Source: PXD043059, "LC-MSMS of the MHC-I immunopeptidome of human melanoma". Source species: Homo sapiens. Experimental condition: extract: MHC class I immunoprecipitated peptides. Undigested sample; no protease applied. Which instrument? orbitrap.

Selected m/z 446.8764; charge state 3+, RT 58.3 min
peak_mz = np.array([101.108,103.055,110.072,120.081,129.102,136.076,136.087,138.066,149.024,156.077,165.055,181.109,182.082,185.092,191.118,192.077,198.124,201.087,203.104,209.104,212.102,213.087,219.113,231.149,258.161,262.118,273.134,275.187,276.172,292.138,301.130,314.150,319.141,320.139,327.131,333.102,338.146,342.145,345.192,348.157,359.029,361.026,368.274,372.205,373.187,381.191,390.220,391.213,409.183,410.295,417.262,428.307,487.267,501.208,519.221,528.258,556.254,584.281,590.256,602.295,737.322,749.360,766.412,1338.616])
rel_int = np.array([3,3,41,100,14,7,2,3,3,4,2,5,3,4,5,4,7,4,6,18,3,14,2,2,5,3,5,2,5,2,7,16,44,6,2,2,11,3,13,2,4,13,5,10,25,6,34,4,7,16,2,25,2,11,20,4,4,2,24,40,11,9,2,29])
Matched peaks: 101.108 -> a1, 110.072 -> imm H, 120.081 -> imm F, 136.076 -> imm Y, 181.109 -> AH-CO internal, 182.082 -> y1, 185.092 -> PD-CO internal, 191.118 -> FA-CO internal, 201.087 -> AE internal, 209.104 -> AH internal, 212.102 -> NP internal, 213.087 -> PD internal, 219.113 -> FA internal, 258.161 -> b2-H2O, 262.118 -> FN internal, 276.172 -> b2, 301.130 -> y2-H2O, 319.141 -> y2, 327.131 -> NPD internal, 338.146 -> EAH internal, 348.157 -> FAE internal, 372.205 -> b3-H2O, 373.187 -> b3-NH3, 390.220 -> b3, 409.183 -> AEAH internal, 487.267 -> b4, 501.208 -> y4-H2O, 519.221 -> y4, 584.281 -> b5-H2O, 590.256 -> y5, 602.295 -> b5, 737.322 -> y6, 749.360 -> b6, 1338.616 -> parent
Suggested sequence: KFNPDFAEAHY
Confidence: 99%
Close rivals: n/a
Mods: none; Molecular formula: C63H83N15O18; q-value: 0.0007; Source protein: Anaphase-promoting complex subunit 5 (ANAPC5, Q9UJX4); Protein positions: 245-255; Observed mass: 1337.607 Da; Order not shown by the fragments: K1-F2, E8-A9